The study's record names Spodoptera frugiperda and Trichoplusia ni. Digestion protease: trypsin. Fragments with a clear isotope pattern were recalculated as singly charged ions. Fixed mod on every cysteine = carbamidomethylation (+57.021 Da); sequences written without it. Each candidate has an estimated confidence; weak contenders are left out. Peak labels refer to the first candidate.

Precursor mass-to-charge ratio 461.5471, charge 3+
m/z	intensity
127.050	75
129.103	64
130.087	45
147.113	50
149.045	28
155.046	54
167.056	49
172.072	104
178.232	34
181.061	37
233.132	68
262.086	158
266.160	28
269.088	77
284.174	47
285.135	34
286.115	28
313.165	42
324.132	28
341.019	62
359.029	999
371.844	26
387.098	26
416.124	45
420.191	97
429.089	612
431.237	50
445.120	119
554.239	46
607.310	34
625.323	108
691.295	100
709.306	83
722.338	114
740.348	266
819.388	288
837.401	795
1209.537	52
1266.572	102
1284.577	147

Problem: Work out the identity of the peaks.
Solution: y_7 (837.401), y_6 (740.348), y_5 (625.323), b_2 (172.072), int. PN(+0.98)GHFH (691.295), b_3-17 (269.088), y_1-18 (129.103), b_2-17 (155.046), y_3 (431.237), y_1 (147.113), y_2 (284.174), int. PN(+0.98)GHF (554.239), y_1-17 (130.087), b_4-17 (416.124), y_5(2+) (313.165), b_3 (286.115), y_2-18 (266.160)

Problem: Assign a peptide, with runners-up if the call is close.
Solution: GNNM(+15.99)IPN(+0.98)GHFHK (prob. 0.99)

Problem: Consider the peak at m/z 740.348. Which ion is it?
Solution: m/z 740.348 is y_6: the last 6 residues (NGHFHK), charge 1+.